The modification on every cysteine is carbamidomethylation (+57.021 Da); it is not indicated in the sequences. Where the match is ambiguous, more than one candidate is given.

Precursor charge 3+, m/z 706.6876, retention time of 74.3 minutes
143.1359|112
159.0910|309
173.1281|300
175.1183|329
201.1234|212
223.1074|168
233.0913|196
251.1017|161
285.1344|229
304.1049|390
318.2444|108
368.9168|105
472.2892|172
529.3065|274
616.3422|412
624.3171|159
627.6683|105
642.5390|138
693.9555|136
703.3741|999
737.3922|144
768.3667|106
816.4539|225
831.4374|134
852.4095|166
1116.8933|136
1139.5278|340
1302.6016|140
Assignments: 175.12 (y1 +R); 472.29 (y4 +PSI); 529.31 (y5 +G); 616.34 (y6 +S); 703.37 (y7 +S); 816.45 (y8 +I); 285.13 (b2 +HF); 624.32 (b5 +PIE); 737.39 (b6 +I); 852.41 (b7 +D); 1139.53 (b10 +TAD); 1302.60 (b11 +Y); 173.13 (int(IS-CO)); 201.12 (int(IS))
Rank 1: HFPIEIDTADYISSGPSIR - 99%
Modified residues: none
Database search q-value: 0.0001
Protein: Small ribosomal subunit protein mS35 (MRPS35, Q2YDF6)
Taxon: Bos taurus

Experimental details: Sample source (organism): Bos taurus. For digestion, trypsin was used. Instrument used: Q Exactive HF. Fragmentation used: HCD.